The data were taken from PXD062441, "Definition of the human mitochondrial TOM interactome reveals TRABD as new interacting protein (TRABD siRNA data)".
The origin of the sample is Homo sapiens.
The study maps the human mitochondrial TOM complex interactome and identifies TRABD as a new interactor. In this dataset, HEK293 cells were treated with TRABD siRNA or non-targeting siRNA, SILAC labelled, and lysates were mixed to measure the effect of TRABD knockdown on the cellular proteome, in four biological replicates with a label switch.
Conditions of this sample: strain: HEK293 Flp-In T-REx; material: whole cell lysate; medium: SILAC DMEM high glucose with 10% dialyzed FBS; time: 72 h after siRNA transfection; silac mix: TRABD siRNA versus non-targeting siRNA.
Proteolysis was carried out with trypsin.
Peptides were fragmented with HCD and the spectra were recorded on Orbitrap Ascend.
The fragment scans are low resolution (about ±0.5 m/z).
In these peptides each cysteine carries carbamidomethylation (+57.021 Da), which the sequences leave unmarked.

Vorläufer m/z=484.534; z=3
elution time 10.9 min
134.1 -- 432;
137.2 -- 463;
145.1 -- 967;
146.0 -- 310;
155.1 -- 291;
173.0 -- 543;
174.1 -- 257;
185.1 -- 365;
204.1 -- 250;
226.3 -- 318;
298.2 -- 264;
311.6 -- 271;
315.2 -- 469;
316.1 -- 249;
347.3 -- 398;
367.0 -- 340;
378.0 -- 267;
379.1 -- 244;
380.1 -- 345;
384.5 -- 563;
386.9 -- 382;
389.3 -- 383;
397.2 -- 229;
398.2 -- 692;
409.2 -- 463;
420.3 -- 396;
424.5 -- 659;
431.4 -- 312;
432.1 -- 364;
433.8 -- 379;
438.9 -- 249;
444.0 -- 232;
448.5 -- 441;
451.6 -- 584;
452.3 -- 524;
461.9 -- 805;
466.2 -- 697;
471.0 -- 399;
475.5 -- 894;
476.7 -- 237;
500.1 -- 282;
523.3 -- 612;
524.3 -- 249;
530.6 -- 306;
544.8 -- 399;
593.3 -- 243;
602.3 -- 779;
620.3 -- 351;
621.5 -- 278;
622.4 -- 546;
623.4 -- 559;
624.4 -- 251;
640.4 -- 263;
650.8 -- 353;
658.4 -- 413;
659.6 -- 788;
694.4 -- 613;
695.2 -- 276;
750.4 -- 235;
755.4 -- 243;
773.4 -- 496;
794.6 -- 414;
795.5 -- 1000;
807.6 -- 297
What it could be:
* K[Label:13C(6)15N(2)]R[Label:13C(6)15N(4)]EPEDEGEDDD, secure, 99%
PTMs: a heavy SILAC label on K1 and a heavy SILAC label on R2
Explained intensity: 12%
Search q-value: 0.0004
Taxon: Homo sapiens
Order taken from the database: K1-D6, E7-E9
Labelled peaks: {"134.1": "y1", "544.8": "b9 2+", "593.3": "b10-H2O 2+", "602.3": "b10 2+", "640.4": "b5-H2O", "658.4": "b5 or y11 2+", "755.4": "b6-H2O", "773.4": "b6"}